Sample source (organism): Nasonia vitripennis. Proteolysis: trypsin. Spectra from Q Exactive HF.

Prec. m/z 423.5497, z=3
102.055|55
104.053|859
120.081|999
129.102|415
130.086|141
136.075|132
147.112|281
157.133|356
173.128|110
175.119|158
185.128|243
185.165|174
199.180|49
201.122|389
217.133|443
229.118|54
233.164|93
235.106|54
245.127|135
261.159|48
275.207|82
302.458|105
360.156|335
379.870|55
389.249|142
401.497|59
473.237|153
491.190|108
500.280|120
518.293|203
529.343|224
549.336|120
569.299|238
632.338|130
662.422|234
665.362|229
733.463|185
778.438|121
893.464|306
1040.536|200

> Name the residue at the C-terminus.
K (lysine).

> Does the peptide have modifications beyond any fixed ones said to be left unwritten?
No, there is none to report.

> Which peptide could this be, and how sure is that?
MPFDLFENKK
Reliability: 99%

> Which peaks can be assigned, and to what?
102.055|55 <Imm-E>
104.053|859 <Imm-M>
120.081|999 <Imm-F>
129.102|415 <y1-H2O>
130.086|141 <y1-NH3>
136.075|132 <?>
147.112|281 <y1>
157.133|356 <?>
173.128|110 <?>
175.119|158 <?>
185.128|243 <?>
185.165|174 <?>
199.180|49 <?>
201.122|389 <internal-DL-CO>
217.133|443 <internal-PF-CO>
229.118|54 <internal-DL>
233.164|93 <internal-LF-CO>
235.106|54 <?>
245.127|135 <internal-PF>
261.159|48 <internal-LF>
275.207|82 <y2>
302.458|105 <?>
360.156|335 <internal-PFD>
379.870|55 <y9^3>
389.249|142 <y3>
401.497|59 <?>
473.237|153 <internal-PFDL>
491.190|108 <b4>
500.280|120 <y4-H2O>
518.293|203 <y4>
529.343|224 <?>
549.336|120 <?>
569.299|238 <y9^2>
632.338|130 <?>
662.422|234 <?>
665.362|229 <y5>
733.463|185 <?>
778.438|121 <y6>
893.464|306 <y7>
1040.536|200 <y8>